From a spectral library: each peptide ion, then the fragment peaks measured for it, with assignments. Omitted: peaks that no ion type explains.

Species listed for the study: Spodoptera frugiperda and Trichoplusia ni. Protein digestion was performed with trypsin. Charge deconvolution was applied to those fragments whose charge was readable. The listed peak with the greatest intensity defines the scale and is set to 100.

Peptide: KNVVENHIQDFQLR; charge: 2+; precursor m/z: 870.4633
175.119 14 y1+
243.145 12 b2+
324.205 15 b3-H2O+
441.285 13 b4+
563.329 75 y4+
806.420 92 y6+
821.421 32 b7+
919.500 56 y7+
1056.558 53 y8+
1153.582 12 y9-NH3+
1170.599 82 y9+
1299.657 94 y10+
1398.711 100 y11+
Certainty: 0.99

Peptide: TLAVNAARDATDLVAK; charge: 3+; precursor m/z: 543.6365
129.102 5 y1-H2O+
147.113 6 y1+
187.144 52 a2+
197.129 6 b2-H2O+
215.139 28 b2+
218.151 10 y2+
286.176 4 b3+
317.216 2 y3+
430.303 3 y4+
456.751 3 b9++
1244.662 13 y12+
1343.731 18 y13+
1414.767 100 y14+
Certainty: 0.99

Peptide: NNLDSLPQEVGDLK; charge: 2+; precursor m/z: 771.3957
212.067 15 b2-NH3+
229.094 29 b2+
260.196 5 y2+
325.153 5 b3-NH3+
342.178 5 b3+
355.162 5 internal-PQE
432.246 8 y4+
454.234 6 internal-PQEV
531.316 5 y5+
600.812 7 y11++
626.280 9 internal-PQEVGD
885.465 100 y8+
1085.589 8 y10+
1200.615 53 y11+
Certainty: 0.99

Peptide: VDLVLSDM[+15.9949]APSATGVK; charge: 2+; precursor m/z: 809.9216
215.102 18 b2+
328.185 100 b3+
659.374 52 y7+
730.410 19 y8+
877.441 15 y9+
992.475 22 y10+
1015.512 52 y11-CH4SO+
1079.505 83 y11+
1128.587 24 y12-CH4SO+
1192.605 51 y12+
Certainty: 0.99